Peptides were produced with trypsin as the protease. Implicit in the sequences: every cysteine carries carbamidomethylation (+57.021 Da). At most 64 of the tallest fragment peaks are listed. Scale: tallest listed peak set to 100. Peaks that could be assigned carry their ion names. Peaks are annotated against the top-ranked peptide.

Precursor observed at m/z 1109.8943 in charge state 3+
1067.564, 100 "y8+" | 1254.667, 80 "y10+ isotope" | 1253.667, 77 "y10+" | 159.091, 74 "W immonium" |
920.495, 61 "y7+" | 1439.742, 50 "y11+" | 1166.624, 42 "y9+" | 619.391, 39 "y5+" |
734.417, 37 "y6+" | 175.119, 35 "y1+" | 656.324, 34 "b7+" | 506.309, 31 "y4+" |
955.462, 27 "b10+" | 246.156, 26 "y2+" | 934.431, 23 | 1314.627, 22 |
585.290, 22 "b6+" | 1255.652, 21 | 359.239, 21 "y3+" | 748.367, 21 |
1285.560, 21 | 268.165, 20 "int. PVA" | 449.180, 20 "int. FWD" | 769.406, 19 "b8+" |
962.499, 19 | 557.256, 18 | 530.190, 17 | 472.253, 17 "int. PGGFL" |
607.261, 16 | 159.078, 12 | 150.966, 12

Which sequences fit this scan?
VSSDPVAIDAPGGFLFEWWSVFWDIFIAR
How sure: 99%

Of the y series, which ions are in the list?
y1, y2, y3, y4, y5, y6, y7, y8, y9, y10 and y11.

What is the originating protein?
Transcriptional corepressor LEUNIG (LUG, Q9FUY2), residues 38 to 66 (shared; other genes: 3).

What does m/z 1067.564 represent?
Ion y8+ is the peak at m/z 1067.564: the last 8 residues (FWDIFIAR), charge 1+.